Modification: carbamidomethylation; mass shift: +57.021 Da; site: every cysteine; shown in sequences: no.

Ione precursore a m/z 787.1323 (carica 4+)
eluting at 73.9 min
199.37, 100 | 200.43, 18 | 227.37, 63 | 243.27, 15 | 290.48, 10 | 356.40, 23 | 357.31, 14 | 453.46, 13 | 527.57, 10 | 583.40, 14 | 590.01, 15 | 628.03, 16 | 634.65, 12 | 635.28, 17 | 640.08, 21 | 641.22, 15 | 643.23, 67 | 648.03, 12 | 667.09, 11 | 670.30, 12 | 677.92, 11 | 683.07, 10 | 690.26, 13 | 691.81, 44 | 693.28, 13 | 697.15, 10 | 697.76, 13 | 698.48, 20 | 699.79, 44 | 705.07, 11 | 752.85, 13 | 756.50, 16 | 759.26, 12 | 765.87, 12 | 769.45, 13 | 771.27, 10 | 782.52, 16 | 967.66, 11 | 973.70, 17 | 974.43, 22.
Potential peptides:
1. LLEMNLMHAPQVADAILGN(deam)QM(ox)FTHYDR (tentative, 40%)
2. LLEMNLMHAPQVADAILGNQ(deam)M(ox)FTHYDR (doubtful, 30%)
3. LLEMNLMHAPQVADAILGNQM(ox)FTHYDR via the M+1 peak (doubtful, 10%)
4. another sequence or form (doubtful, 20%)
Ion assignments under the best match: 199.37 (a2) | 643.23 (y10++) | 227.37 (b2) | 691.81 (y5) | 699.79 (y11++) | 356.40 (b3) | 640.08 (b11++) | 782.52 (b14++) | 756.50 (y12++) | 583.40 (b5-H2O) | 453.46 (y3) | 967.66 (y7-H2O) | 290.48 (y2) | 527.57 (b9++)

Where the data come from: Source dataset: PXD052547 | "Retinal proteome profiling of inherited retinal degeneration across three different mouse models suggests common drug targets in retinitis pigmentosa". The material is from Mus musculus. Recorded for this sample: material: retina; genotype: RhoP23H/WT heterozygous; health: retinitis pigmentosa model (autosomal dominant). The digest was prepared with trypsin. Spectra from Orbitrap Fusion Lumos, fragmentation method HCD. Fragment tolerance: 0.5 m/z.